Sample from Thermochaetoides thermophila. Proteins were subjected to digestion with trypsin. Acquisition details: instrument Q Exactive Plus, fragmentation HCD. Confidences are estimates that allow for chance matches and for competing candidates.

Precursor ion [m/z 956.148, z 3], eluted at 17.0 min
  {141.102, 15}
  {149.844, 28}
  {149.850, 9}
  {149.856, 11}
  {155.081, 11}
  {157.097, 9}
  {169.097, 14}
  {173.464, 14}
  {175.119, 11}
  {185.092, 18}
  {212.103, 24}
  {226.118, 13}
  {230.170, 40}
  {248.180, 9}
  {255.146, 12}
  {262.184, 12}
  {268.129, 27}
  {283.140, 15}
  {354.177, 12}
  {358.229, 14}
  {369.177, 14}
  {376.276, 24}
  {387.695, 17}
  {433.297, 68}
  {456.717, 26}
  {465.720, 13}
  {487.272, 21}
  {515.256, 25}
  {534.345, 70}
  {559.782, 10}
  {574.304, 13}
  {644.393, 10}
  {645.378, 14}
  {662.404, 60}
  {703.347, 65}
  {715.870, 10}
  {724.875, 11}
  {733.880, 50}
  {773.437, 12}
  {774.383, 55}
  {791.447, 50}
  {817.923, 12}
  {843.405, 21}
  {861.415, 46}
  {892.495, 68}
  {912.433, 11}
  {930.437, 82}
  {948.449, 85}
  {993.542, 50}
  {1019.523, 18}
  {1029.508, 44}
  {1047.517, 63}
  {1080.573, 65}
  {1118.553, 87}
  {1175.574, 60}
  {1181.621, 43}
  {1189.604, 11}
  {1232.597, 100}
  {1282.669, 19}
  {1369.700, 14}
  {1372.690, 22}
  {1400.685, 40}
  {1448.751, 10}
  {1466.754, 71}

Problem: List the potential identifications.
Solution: [+229.1629]-QESEASSVAGGPAPSTTSTTEQTGK[+229.1629]
Estimated probability: 99%

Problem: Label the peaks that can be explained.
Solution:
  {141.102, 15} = internal PA-CO
  {149.844, 28} = ?
  {149.850, 9} = ?
  {149.856, 11} = ?
  {155.081, 11} = internal GP
  {157.097, 9} = internal PS-CO
  {169.097, 14} = internal PA
  {173.464, 14} = ?
  {175.119, 11} = ?
  {185.092, 18} = internal PS
  {212.103, 24} = internal GGP
  {226.118, 13} = internal GPA
  {230.170, 40} = tag ion
  {248.180, 9} = ?
  {255.146, 12} = ?
  {262.184, 12} = ?
  {268.129, 27} = ?
  {283.140, 15} = internal AGGP
  {354.177, 12} = ?
  {358.229, 14} = b1
  {369.177, 14} = ?
  {376.276, 24} = y1
  {387.695, 17} = ?
  {433.297, 68} = y2
  {456.717, 26} = ?
  {465.720, 13} = ?
  {487.272, 21} = b2
  {515.256, 25} = ?
  {534.345, 70} = y3
  {559.782, 10} = ?
  {574.304, 13} = b3
  {644.393, 10} = y4-H2O
  {645.378, 14} = y4-NH3
  {662.404, 60} = y4
  {703.347, 65} = b4
  {715.870, 10} = ?
  {724.875, 11} = y12-H2O++
  {733.880, 50} = y12++
  {773.437, 12} = y5-H2O
  {774.383, 55} = b5
  {791.447, 50} = y5
  {817.923, 12} = y14++
  {843.405, 21} = b6-H2O
  {861.415, 46} = b6
  {892.495, 68} = y6
  {912.433, 11} = ?
  {930.437, 82} = b7-H2O
  {948.449, 85} = b7
  {993.542, 50} = y7
  {1019.523, 18} = a8
  {1029.508, 44} = b8-H2O
  {1047.517, 63} = b8
  {1080.573, 65} = y8
  {1118.553, 87} = b9
  {1175.574, 60} = b10
  {1181.621, 43} = y9
  {1189.604, 11} = ?
  {1232.597, 100} = b11
  {1282.669, 19} = y10
  {1369.700, 14} = y11
  {1372.690, 22} = a13
  {1400.685, 40} = b13
  {1448.751, 10} = y12-H2O
  {1466.754, 71} = y12

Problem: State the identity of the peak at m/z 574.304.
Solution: m/z 574.304 represents b3, namely the first 3 residues (QES), charge 1+.